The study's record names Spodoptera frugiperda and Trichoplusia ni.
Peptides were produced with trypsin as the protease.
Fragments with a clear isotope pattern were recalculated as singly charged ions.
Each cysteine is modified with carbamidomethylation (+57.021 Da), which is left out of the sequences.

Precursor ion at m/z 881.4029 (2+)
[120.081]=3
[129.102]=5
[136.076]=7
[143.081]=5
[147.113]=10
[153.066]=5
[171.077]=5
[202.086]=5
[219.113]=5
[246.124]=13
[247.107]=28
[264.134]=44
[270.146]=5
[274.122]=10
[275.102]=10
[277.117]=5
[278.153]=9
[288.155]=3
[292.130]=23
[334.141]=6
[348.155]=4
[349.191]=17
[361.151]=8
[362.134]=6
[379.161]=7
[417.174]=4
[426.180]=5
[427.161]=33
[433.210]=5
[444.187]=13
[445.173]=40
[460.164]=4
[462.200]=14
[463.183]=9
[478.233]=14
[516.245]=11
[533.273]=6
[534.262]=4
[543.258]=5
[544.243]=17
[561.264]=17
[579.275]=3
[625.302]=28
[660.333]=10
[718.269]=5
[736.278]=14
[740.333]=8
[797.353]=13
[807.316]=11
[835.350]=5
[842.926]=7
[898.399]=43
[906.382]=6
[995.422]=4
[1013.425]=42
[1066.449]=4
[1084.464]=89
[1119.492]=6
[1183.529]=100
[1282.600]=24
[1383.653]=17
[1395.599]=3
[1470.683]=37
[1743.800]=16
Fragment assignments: 1183.529 is y11, 1084.464 is y10, 264.134 is a2, 898.399 is y8, 1013.425 is y9, 1470.683 is y14, 625.302 is y5, 1282.600 is y12, 292.130 is b2, 349.191 is y3, 561.264 is b5-H2O, 1383.653 is y13, 462.200 is b4-H2O, 478.233 is y4, 797.353 is y7, 274.122 is b2-H2O, 275.102 is b2-NH3, 147.113 is y1, 660.333 is b6-H2O, 463.183 is b4-NH3, 278.153 is y2, 361.151 is b3-H2O, 740.333 is y6, 379.161 is b3, 136.076 is imm(Y), 1119.492 is b11-H2O, 362.134 is b3-NH3, 129.102 is y1-H2O, 270.146 is internal STV-H2O, 277.117 is internal FE, 348.155 is internal FEA, 1066.449 is y10-H2O, 995.422 is y9-H2O, 288.155 is internal STV, 1395.599 is b13-H2O, 120.081 is imm(F), 579.275 is b5
Best candidate: QYSTVVADTGDFEAMK
Confidence in the match: 99%
Theoretical neutral mass: 1760.7927 Da
Error: -0.8 ppm
Bond coverage: 14 of 15
Protein match: Transaldolase (LOC113508324, A0A7E5X3X2)
Stretches of unproven order: Q1-Y2